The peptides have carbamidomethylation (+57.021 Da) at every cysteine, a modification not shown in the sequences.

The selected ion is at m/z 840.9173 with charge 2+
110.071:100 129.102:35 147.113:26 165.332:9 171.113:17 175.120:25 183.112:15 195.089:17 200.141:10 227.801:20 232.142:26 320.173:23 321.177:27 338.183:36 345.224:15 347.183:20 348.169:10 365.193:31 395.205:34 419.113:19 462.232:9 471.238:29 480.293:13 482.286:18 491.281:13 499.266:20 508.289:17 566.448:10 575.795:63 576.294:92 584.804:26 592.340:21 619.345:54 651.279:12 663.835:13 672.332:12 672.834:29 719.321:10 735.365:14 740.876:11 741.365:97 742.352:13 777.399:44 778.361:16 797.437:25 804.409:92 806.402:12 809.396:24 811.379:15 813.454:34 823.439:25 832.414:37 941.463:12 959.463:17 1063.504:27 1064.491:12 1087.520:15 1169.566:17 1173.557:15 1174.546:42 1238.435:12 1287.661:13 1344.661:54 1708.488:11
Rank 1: SLHGLSQSHDHHIGR
How sure: very high, 99%
Next best: none in contention
Modified residues: none | Molecular formula: C70H109N27O22 | Calculated monoisotopic mass: 1679.8240 Da
Annotated peaks:
mz,ion
175.120,y1
232.142,y2
345.224,y3
482.286,y4
619.345,y5
1173.557,y10
672.332,y12^2+
338.183,b3
395.205,b4
508.289,b5
183.112,b2-18
320.173,b3-18
480.293,a5
832.414,p-17^2+
110.071,immonium H

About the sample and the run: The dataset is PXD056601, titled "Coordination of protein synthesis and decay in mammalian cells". This one is from Mus musculus. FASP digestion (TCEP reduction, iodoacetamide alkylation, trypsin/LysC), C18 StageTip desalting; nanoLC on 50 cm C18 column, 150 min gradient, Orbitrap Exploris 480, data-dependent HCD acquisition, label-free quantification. Cleaved with trypsin. Instrument = Orbitrap Exploris 480; fragmentation = HCD.